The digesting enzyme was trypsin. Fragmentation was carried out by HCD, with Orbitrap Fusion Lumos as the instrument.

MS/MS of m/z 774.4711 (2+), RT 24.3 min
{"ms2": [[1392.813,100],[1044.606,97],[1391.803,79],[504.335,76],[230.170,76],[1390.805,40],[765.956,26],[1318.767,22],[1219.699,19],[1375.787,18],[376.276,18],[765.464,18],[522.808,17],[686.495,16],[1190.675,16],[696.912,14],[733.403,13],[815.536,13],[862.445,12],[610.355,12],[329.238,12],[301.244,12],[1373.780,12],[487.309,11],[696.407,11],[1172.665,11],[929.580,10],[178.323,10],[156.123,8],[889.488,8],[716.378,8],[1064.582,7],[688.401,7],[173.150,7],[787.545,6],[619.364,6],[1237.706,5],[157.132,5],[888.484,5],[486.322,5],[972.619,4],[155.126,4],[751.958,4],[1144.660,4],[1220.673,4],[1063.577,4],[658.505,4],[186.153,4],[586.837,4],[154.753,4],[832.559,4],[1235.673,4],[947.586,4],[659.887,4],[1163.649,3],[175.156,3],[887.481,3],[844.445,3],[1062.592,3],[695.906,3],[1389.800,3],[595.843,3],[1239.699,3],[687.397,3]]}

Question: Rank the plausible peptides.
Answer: (tmt)-VK(tmt)ENDQK(tmt)
Confidence: 0.99

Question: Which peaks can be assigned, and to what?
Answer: 1044.61: b5, 504.34: y2, 230.17: cleaved tag, 765.96: prec-NH3^2+, 1219.70: y6, 376.28: y1, 765.46: prec-H2O^2+, 522.81: b5^2+, 686.50: b2, 733.40: y4, 815.54: b3, 862.45: y5, 610.36: y6^2+, 329.24: b1, 301.24: a1, 487.31: y2-NH3, 1172.67: b6, 929.58: b4, 716.38: y4-NH3, 787.55: a3, 619.36: y3, 486.32: y2-H2O, 658.51: a2, 586.84: b6^2+

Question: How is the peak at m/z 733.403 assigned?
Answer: The peak at m/z 733.403 comes from y4, that is, the last 4 residues (NDQK), charge 1+.